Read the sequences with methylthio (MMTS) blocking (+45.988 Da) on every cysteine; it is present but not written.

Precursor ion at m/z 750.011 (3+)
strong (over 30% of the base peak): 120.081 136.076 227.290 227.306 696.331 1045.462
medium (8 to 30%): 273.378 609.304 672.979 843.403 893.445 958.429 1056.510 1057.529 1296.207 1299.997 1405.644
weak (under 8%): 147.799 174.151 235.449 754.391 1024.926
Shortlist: {"KYEPLFDYFSDFSSEAFR": "good"}
Calculated monoisotopic mass: 2247.0161 Da
Explained intensity: 66%
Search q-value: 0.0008
Precursor neutral mass: 2247.011 Da
Marked peaks: 609.304 (y5), 696.331 (y6), 843.403 (y7), 958.429 (y8), 1045.462 (y9), 893.445 (b7), 1056.510 (b8), 1405.644 (b11), 120.081 (immonium F), 136.076 (immonium Y)

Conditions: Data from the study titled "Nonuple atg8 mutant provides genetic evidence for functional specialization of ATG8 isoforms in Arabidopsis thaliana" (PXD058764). Species sampled: Arabidopsis thaliana. Recorded for this sample: strain: Col-0; material: seedlings, 7-day-old; extract: streptavidin pull-down of biotinylated proteins, on-bead trypsin digest. Protease used: trypsin. The measurements used Orbitrap Exploris 480 as the mass spectrometer and HCD for fragmentation.